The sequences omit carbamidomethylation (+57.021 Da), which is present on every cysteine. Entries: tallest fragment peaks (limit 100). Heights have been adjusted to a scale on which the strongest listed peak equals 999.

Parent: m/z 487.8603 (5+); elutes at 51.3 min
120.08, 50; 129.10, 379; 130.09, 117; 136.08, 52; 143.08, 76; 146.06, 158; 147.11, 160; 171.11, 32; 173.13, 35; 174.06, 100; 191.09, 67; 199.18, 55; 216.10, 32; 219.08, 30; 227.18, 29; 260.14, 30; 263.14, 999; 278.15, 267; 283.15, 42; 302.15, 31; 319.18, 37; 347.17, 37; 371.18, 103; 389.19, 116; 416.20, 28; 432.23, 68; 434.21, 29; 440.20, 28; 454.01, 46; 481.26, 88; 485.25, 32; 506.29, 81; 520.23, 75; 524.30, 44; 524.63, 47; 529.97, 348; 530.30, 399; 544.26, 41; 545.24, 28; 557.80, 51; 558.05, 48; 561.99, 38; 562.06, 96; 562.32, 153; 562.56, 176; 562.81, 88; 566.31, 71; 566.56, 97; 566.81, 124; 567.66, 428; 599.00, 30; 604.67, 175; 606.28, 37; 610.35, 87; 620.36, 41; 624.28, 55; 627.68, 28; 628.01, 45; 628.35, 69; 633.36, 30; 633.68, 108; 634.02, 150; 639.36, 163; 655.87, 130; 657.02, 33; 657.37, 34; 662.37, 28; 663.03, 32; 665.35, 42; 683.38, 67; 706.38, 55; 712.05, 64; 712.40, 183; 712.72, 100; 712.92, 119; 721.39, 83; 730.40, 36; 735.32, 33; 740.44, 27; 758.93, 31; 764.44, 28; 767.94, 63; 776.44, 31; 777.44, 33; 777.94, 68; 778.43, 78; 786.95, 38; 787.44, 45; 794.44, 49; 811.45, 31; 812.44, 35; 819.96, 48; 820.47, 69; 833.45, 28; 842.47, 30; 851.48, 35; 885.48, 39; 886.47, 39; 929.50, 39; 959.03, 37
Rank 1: [+42.0106]-MKSMSQLAVLSRRWKPSEMK
Est. probability: 0.99
Competing matches: none close
Molecular formula: C105H179N31O29S3
Calculated monoisotopic mass: 2434.2647 Da
Mass error: +0.2 ppm
Share of listed intensity explained: 37%
Backbone bonds with an ion: 10 of 19
Species: Homo sapiens
Measured neutral mass: 2434.265 Da
Residues whose order the peaks leave open: V9-E18
Ions assigned:
129.10: y1-H2O
130.09: y1-NH3
146.06: a1
147.11: y1
174.06: b1
260.14: y2-H2O
278.15: y2
302.15: b2
347.17: int(KSM)
371.18: b3-H2O
389.19: b3
506.29: y12+++
520.23: b4
529.97: y13+++
530.30: y13+++ M+1
567.66: y14+++
610.35: y15+++
639.36: y16+++
712.05: y18+++
735.32: b6
758.93: y12++
794.44: y13++
842.47: y14-NH3++

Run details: Source species: Homo sapiens. The peptides result from digestion with trypsin. Fragment ions were generated by HCD.